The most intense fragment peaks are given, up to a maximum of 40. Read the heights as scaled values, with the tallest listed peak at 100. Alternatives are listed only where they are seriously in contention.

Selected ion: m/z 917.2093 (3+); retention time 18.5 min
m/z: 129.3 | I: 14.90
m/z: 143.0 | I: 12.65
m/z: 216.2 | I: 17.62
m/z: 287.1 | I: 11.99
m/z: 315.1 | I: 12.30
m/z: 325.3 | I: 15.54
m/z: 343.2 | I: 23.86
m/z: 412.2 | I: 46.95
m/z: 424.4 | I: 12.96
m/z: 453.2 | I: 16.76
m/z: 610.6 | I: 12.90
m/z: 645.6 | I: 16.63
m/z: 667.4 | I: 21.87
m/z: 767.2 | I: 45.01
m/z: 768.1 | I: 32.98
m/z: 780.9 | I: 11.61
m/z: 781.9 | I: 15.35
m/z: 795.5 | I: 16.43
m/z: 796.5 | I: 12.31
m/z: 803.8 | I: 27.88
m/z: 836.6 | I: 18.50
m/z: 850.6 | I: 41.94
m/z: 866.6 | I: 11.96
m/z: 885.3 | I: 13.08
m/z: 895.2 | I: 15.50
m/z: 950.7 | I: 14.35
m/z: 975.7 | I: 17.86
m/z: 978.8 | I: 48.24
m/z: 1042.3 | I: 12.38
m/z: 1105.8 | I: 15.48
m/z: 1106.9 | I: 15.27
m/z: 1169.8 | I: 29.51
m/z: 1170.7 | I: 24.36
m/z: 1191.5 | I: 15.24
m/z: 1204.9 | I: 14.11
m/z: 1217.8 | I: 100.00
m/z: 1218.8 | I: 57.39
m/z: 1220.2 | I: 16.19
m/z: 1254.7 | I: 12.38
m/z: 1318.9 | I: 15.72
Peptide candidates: {"KDVPVKKPAGPSISKPAAKPAAAGAPPAK": 0.90}
Modifications: none
Elemental formula: C125H213N35O34
Backbone bonds with an ion: 9 of 28
Protein match: Myosin light chain 6B (MYL6B, P14649)
Location: 5-33
Species: Homo sapiens
Precursor neutral mass: 2748.606 Da
Order taken from the database: K1-D2, P4-K6, P8-K15, P16-K19, P20-A23, G24-A25, P27-K29
Fragment matches:
- 216.2: a2+
- 315.1: y3+
- 325.3: b3-H2O+ or b6-H2O++
- 343.2: b3+
- 412.2: y4+
- 667.4: b6+
- 767.2: b15++
- 795.5: b7+
- 836.6: y27+++
- 850.6: y10+
- 885.3: y20-H2O++
- 950.7: b19++
- 1042.3: y23++
- 1105.8: b23++
- 1169.8: b25++
- 1217.8: y14+
- 1218.8: y14+ iso1

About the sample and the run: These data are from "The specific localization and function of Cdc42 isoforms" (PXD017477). Derived from Homo sapiens. Sample conditions: strain: HEK; material: cell lysate; extract: GFP-Trap immunoprecipitation, on-bead trypsin/LysC digest; time: 2 days after transfection. The peptides result from digestion with trypsin. Recorded with HCD fragmentation (instrument: Orbitrap Fusion). Fragment masses are of low resolution, good to about 0.5 m/z.